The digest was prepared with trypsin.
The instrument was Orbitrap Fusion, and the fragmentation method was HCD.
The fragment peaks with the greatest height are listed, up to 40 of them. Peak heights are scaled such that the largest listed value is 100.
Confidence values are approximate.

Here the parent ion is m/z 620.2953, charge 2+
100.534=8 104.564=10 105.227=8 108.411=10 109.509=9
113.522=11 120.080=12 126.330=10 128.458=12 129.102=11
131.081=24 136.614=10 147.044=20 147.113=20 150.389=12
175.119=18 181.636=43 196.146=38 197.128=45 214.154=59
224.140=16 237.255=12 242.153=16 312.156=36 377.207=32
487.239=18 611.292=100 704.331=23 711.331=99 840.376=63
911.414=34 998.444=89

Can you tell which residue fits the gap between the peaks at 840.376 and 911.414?
The gap is 71.038, which matches alanine (A), residue mass 71.037.

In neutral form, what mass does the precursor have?
1238.576 Da, calculated as (m/z − 1.00728) × 2.

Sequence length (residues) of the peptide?
Residue count: 11.

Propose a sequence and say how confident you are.
QLSAEGNYTEK (confident)

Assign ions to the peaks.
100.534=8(?) 104.564=10(?) 105.227=8(?) 108.411=10(?) 109.509=9(?)
113.522=11(?) 120.080=12(?) 126.330=10(?) 128.458=12(?) 129.102=11(y1-H2O)
131.081=24(?) 136.614=10(?) 147.044=20(?) 147.113=20(y1) 150.389=12(?)
175.119=18(?) 181.636=43(?) 196.146=38(?) 197.128=45(?) 214.154=59(a2)
224.140=16(b2-H2O) 237.255=12(?) 242.153=16(b2) 312.156=36(b3-NH3) 377.207=32(y3)
487.239=18(?) 611.292=100(p-H2O++) 704.331=23(?) 711.331=99(y6) 840.376=63(y7)
911.414=34(y8) 998.444=89(y9)

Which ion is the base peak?
At m/z 611.292 the ion is p-H2O++, which denotes the whole peptide after loss of water.

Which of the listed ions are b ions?
b2.

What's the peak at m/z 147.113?
m/z 147.113 is y1: the last residue (K), charge 1+.